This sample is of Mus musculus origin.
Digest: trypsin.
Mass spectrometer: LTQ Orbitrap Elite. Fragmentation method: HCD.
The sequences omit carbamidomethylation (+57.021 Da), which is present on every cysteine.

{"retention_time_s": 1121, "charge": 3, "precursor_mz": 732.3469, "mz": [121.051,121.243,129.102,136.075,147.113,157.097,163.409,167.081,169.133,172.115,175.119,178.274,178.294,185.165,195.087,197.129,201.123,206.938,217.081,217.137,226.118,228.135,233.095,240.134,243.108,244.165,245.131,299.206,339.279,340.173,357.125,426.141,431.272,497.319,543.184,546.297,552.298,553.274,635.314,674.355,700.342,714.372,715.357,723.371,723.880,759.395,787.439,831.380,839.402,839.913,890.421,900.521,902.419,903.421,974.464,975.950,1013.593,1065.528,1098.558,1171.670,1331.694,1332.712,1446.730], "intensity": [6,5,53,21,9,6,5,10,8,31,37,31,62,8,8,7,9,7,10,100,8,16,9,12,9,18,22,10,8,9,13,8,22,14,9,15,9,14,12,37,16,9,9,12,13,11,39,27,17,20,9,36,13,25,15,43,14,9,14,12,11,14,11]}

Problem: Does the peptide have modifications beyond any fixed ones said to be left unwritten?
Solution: No.

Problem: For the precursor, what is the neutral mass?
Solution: Applying (m/z − 1.00728) × 3 yields 2194.019 Da.

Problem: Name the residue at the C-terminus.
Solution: Arginine [R].

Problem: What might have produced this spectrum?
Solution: MLGDTCADCGTILLQDKQR (near certain, 99%)

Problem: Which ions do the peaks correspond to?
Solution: 217.137: a2, 975.950: y17^2, 787.439: y6, 674.355: y5, 175.119: y1, 900.521: y7, 245.131: b2, 431.272: y3, 839.402: y14^2, 546.297: y4, 1171.670: y10, 1331.694: y11, 1446.730: y12, 217.081: internal DT, 715.357: y12-17^2

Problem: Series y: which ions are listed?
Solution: y1, y3, y4, y5, y6, y7, y10, y11, y12, y14 and y17.

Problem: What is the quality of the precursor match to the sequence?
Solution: Error in ppm: +0.4 (calculated m/z 732.3466).